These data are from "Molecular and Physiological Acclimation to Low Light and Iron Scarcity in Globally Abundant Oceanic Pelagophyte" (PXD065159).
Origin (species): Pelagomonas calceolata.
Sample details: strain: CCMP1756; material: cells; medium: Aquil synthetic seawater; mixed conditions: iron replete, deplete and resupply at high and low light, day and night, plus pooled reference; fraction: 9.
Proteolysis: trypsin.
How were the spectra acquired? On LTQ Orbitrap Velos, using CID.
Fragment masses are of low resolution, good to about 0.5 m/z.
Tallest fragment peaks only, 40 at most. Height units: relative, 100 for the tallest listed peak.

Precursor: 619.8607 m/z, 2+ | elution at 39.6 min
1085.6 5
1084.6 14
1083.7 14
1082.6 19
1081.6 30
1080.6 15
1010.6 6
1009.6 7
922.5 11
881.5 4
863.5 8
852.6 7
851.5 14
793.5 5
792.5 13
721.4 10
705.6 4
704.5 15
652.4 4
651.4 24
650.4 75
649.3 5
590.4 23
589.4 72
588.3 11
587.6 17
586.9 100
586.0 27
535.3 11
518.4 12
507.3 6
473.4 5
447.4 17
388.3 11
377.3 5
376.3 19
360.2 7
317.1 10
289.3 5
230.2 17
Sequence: [TMT6plex]-SAFDAAAK[TMT6plex] (99%)
Mods: a TMT 6/10/11-plex tag on the N-terminus and a TMT 6/10/11-plex tag on K8
Backbone bonds with an ion: 7 of 7
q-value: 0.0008
Marked peaks:
1085.6 5 <unknown>
1084.6 14 <unknown>
1083.7 14 <unknown>
1082.6 19 <unknown>
1081.6 30 <unknown>
1080.6 15 <unknown>
1010.6 6 <unknown>
1009.6 7 <unknown>
922.5 11 <y7>
881.5 4 <unknown>
863.5 8 <b7>
852.6 7 <y6 M+1>
851.5 14 <y6>
793.5 5 <b6 M+1>
792.5 13 <b6>
721.4 10 <b5>
705.6 4 <y5 M+1>
704.5 15 <y5>
652.4 4 <unknown>
651.4 24 <b4 M+1>
650.4 75 <b4>
649.3 5 <unknown>
590.4 23 <y4 M+1>
589.4 72 <y4>
588.3 11 <unknown>
587.6 17 <unknown>
586.9 100 <unknown>
586.0 27 <unknown>
535.3 11 <b3>
518.4 12 <y3>
507.3 6 <a3>
473.4 5 <unknown>
447.4 17 <y2>
388.3 11 <b2>
377.3 5 <y1 M+1>
376.3 19 <y1>
360.2 7 <a2>
317.1 10 <b1>
289.3 5 <a1>
230.2 17 <unknown>